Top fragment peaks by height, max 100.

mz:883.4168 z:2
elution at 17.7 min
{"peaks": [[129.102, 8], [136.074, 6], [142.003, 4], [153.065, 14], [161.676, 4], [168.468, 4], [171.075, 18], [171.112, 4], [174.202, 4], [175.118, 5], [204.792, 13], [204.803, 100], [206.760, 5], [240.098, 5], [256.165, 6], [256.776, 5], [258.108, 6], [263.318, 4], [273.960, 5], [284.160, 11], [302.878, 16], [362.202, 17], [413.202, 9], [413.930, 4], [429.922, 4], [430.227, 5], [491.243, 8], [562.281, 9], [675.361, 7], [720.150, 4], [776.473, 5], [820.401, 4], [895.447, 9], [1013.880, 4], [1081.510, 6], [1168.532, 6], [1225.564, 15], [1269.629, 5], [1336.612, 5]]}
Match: [Acetyl]-AGLEQGSDAGYLAESQK
Assignment confidence: highly likely
Precursor error: +1.4 ppm; Bond coverage: 11 of 16; Species: Mus musculus; Observed mass: 1764.819 Da
Peak labels: 129.102 is y1-H2O, 136.074 is immonium Y, 153.065 is b2-H2O, 171.075 is b2, 256.165 is a3, 284.160 is b3, 362.202 is y3, 413.202 is b4, 491.243 is y4, 562.281 is y5, 675.361 is y6, 895.447 is y8, 1081.510 is y10, 1168.532 is y11, 1225.564 is y12

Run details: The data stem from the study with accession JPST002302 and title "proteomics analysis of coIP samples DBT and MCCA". Organism of origin: Mus musculus. Sample details: genotype: wild type; treatment: IgG control pull-down. The proteins were cleaved with trypsin. The spectra come from Q Exactive, and fragmentation was by HCD.